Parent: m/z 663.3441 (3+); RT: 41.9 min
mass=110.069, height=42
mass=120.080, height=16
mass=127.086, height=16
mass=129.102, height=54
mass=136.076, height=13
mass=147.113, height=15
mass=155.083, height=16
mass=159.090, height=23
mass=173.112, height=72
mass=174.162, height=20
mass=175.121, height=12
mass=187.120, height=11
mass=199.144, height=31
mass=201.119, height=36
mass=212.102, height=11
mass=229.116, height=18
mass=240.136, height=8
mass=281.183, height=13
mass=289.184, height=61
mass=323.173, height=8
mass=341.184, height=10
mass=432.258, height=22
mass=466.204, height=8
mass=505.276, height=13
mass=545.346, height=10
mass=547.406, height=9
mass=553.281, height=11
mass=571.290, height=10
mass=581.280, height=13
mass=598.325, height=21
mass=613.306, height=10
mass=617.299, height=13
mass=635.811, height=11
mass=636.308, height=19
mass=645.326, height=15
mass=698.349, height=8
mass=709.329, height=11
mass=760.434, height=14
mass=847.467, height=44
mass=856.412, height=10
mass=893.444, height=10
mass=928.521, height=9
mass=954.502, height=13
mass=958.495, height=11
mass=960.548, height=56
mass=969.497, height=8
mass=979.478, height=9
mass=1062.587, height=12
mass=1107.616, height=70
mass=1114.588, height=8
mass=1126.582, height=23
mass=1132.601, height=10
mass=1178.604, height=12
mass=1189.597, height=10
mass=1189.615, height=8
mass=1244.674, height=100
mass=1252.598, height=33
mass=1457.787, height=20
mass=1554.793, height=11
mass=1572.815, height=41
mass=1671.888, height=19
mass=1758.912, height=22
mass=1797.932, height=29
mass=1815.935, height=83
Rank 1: ATGSVN[Deamidated]NVHFLSNTISGIR, moderate, 80%; or ATGSVNN[Deamidated]VHFLSNTISGIR, very weak, 15%
Same sequence; the site is what is uncertain.
Peaks accounted for for the leading candidate: y1 175.12, y4 432.26, y5 545.35, y7 760.43, y8 847.47, y9 960.55, y10 1107.62, y11 1244.67, y13 1457.79, y14 1572.82, y15 1671.89, y16 1758.91, y17 1815.94, b11^2 571.29, y14-H2O 1554.79, y17-H2O 1797.93, b2-H2O 155.08, b3-H2O 212.10, int N[Deamidated]NVH 466.20, imm. H 110.07, imm. F 120.08

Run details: The proteins had been digested by trypsin.